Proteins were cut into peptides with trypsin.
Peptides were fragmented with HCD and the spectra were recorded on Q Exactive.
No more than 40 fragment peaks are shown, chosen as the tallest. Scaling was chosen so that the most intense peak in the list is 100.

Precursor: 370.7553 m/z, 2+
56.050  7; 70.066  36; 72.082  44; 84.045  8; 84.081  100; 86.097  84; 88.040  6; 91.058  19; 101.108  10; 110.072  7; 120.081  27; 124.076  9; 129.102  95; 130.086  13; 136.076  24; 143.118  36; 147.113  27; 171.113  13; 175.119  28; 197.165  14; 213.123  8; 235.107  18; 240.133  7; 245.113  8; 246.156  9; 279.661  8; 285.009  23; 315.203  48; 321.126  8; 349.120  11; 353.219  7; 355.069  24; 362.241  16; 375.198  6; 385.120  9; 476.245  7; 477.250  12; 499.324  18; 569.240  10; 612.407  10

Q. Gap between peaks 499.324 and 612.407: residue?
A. Observed 113.083, residue mass 113.084, matched to leucine or isoleucine (L/I).

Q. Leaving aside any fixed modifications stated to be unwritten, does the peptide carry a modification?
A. No reportable modification.

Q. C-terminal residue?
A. Lysine, i.e. K.

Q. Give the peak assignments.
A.
- immonium P, 70.066
- immonium K-17, 84.081
- immonium L/I, 86.097
- a1, 101.108
- y1-18, 129.102
- y1-17, 130.086
- y1, 147.113
- y3, 315.203
- internal-AIPA, 353.219
- p-17(2+), 362.241
- y5, 499.324
- y6, 612.407

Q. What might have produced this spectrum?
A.
- KIAIPAK, probability 0.95

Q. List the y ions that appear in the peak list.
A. y1, y3, y5 and y6.

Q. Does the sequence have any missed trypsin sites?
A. No cut occurred after K1, so the count is 1.